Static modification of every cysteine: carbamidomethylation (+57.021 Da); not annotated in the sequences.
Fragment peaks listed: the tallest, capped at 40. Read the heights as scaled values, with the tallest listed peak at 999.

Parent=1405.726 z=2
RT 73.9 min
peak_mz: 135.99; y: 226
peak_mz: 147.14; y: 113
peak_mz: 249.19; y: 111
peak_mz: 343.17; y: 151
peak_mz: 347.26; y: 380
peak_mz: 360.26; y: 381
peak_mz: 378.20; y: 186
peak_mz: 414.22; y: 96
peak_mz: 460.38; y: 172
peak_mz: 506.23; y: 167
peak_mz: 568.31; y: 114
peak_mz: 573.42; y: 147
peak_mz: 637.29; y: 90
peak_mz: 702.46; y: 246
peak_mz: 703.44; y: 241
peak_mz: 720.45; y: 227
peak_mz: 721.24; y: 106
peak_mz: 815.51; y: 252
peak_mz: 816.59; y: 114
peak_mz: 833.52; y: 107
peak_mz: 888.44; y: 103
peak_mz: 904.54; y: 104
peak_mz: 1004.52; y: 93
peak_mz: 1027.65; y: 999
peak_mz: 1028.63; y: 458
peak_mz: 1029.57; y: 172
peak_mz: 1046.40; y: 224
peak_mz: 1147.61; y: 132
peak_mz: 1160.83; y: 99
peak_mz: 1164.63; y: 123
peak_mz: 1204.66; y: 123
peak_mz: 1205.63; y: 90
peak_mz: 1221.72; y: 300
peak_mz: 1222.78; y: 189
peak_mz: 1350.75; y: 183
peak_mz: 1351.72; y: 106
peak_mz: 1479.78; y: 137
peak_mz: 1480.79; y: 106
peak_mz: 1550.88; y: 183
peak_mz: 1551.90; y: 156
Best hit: ITYINDLADQLAEEGHPDIELISLK (0.99)
Modified residues: none; Theoretical neutral mass: 2809.4386 Da; Share of listed intensity explained: 78%; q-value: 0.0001; Protein: Spectrin alpha chain (A0A913XIN2); Protein positions: 209-233; Organism: Exaiptasia diaphana; Observed mass: 2809.437 Da; Order not shown by the fragments: I1-Y3, N5-D6, D9-Q10, P17-D18, S23-L24
What each peak is: 1027.65 y9, 1028.63 y9 iso1, 360.26 b3-H2O, 347.26 y3, 1221.72 y11, 815.51 y7, 702.46 y6, 720.45 b6, 135.99 immonium Y, 1222.78 y11 iso1, 378.20 b3, 1350.75 y12, 1550.88 y14, 460.38 y4, 1551.90 y14 iso1, 573.42 y5, 1479.78 y13, 1147.61 b10, 1204.66 y11-NH3, 1164.63 y10, 816.59 y7 iso1, 147.14 y1, 833.52 b7, 1480.79 y13 iso1, 1351.72 y12 iso1, 904.54 b8, 1160.83 y21++, 1205.63 y11-NH3 iso1

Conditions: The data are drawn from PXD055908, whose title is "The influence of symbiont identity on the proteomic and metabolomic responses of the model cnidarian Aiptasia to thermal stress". Source species: Exaiptasia diaphana. Sample details: material: host tissue fraction (symbionts removed). Digest: trypsin. Acquisition details: instrument Orbitrap Fusion Lumos, fragmentation HCD. Fragment tolerance: 0.5 m/z.